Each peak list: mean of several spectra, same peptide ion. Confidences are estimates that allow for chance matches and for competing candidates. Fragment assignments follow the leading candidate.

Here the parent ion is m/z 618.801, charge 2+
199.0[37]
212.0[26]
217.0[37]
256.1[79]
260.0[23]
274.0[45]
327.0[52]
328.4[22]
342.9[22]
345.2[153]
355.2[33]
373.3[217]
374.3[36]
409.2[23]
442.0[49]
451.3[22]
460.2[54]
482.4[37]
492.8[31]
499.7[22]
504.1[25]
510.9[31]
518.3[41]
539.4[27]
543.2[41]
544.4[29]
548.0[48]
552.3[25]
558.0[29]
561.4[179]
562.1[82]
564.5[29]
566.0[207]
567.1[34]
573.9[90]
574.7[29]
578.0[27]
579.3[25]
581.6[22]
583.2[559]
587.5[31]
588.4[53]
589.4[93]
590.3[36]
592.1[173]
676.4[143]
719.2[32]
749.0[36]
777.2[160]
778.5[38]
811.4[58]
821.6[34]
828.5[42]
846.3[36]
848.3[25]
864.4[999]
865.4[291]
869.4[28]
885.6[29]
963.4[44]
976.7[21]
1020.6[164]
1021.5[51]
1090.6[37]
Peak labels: 518.3 = y4; 589.4 = y5; 676.4 = y6; 777.2 = y7; 864.4 = y8; 963.4 = y9; 1020.6 = y10; 217.0 = b2; 274.0 = b3; 373.3 = b4; 460.2 = b5; 719.2 = b8; 848.3 = b9; 1090.6 = b11; 199.0 = b2-18; 256.1 = b3-18; 355.2 = b4-18; 543.2 = b6-18; 345.2 = a4; 561.4 = b6 or y11^2; 374.3 = b4 iso1; 590.3 = y5 iso1; 865.4 = y8 iso1; 1021.5 = y10 iso1
Top hit: DTGVSTSAEELK 99%
Molecular formula: C50H85N13O23
Monoisotopic mass: 1235.5881 Da
Backbone bonds with an ion: 9 of 11
Protein match: E3 ubiquitin-protein ligase brl2 (brl2, O74563)
Location: 608-619
Organism: Schizosaccharomyces pombe

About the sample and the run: Sample source (organism): Schizosaccharomyces pombe. Fragmented by CID. Fragment tolerance: 0.5 m/z.